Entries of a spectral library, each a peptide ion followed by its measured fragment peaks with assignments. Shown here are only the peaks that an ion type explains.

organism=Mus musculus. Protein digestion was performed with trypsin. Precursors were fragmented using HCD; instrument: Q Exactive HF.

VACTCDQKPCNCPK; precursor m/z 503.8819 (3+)
101.072[5] [immonium Q]
129.102[34] [y1-H2O]
130.086[5] [y1-NH3]
143.118[68] [a2]
147.059[5] [internal-AC-CO]
147.113[10] [y1]
171.113[40] [b2]
175.054[5] [internal-AC]
177.070[5] [internal-CT-CO]
187.054[8] [internal-CT-H2O]
205.064[17] [internal-CT]
226.156[10] [y2-H2O]
244.093[4] [internal-DQ]
244.166[49] [y2]
257.161[4] [internal-QK]
276.102[5] [internal-ACT]
315.110[4] [internal-PCN]
320.092[5] [internal-TCD]
347.102[6] [internal-CDQ]
347.175[9] [y3]
418.122[11] [internal-PCNC]
423.099[6] [internal-CTCD]
450.709[14] [y8-NH3^2]
459.221[5] [y8^2]
516.734[4] [y9^2]
564.230[3] [y5]
568.238[11] [y10^2]
609.762[6] [y11-H2O^2]
610.262[6] [y11-H2O^2 M+1]
618.760[16] [y11^2]
644.258[7] [y6-NH3]
661.279[100] [y6]
661.752[8] [y12-NH3^2]
670.267[37] [y12^2]
696.779[5] [y13-H2O^2]
697.279[7] [y13-NH3^2]
705.785[27] [y13^2]
789.376[22] [y7]
900.407[6] [y8-NH3]
917.433[9] [y8]
1032.460[7] [y9]
1135.467[7] [y10]
Posterior probability: 99%